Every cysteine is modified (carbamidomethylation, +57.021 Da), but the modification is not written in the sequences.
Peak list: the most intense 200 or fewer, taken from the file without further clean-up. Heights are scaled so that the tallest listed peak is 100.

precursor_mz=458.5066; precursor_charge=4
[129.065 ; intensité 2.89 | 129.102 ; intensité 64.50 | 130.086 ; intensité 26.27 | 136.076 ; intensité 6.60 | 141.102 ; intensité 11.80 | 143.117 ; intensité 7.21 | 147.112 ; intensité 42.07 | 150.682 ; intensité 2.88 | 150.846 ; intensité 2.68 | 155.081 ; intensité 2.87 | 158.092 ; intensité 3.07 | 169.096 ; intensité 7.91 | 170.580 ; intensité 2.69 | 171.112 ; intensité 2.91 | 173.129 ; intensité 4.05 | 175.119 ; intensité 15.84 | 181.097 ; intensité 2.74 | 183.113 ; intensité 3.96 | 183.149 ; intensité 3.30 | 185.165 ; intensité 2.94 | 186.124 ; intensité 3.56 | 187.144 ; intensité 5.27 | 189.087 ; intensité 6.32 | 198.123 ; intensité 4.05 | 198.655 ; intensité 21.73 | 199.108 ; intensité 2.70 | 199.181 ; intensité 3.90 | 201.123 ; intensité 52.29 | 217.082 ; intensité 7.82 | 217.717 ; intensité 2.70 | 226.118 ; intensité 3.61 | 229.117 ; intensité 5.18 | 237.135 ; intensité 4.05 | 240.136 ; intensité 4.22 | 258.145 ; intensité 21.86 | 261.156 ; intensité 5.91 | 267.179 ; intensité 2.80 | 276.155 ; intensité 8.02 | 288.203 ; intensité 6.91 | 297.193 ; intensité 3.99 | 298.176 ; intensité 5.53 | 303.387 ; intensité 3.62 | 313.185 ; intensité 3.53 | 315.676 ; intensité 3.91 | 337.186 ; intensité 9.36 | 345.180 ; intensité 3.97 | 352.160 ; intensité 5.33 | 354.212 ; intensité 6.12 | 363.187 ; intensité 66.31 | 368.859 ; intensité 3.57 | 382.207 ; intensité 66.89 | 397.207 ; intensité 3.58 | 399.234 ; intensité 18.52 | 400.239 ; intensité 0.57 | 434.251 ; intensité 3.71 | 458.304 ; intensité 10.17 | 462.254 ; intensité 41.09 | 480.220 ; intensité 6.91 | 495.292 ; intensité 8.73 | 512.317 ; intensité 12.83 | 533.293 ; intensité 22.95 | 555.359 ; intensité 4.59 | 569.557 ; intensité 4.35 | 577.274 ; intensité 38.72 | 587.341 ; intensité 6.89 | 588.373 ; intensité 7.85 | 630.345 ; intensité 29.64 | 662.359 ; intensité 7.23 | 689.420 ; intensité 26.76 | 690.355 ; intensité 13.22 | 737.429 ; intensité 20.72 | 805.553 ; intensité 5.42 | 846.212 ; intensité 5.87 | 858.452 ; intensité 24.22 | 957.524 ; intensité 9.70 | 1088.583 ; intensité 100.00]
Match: KGVNLPGAHVDLPAVSEK (prob. 0.99)
Formula: C81H135N23O25 | Calculated mass: 1829.9999 Da | Intensity explained: 74% | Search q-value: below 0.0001 | Protein's organism: Schistosoma mansoni | Measured neutral mass: 1829.997 Da
Labelled peaks:
- 129.065: int. GA
- 129.102: y1-H2O
- 130.086: y1-NH3
- 143.117: int. AV-CO
- 147.112: y1
- 155.081: int. PG
- 169.096: b2-NH3
- 171.112: int. AV
- 186.124: b2
- 189.087: int. SE-CO
- 201.123: int. DL-CO
- 217.082: int. SE
- 226.118: int. PGA
- 229.117: int. DL
- 237.135: int. HV
- 258.145: y2-H2O
- 267.179: b3-H2O
- 276.155: y2
- 315.676: y6²⁺
- 345.180: y3-H2O
- 352.160: int. HVD
- 363.187: y3
- 382.207: b4-NH3
- 397.207: int. DLPA
- 399.234: b4
- 400.239: b4 iso1
- 462.254: y4
- 495.292: b5-NH3
- 512.317: b5
- 533.293: y5
- 577.274: int. PGAHVD
- 630.345: y6
- 737.429: b8
- 858.452: y8
- 957.524: y9
- 1088.583: b11

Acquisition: This sample is of Schistosoma mansoni origin. Sample details: material: esophageal fragment of adult worm; time: adult, 45 days after mouse infection. The protein sample was treated with trypsin for digestion. Spectrometer: Q Exactive HF.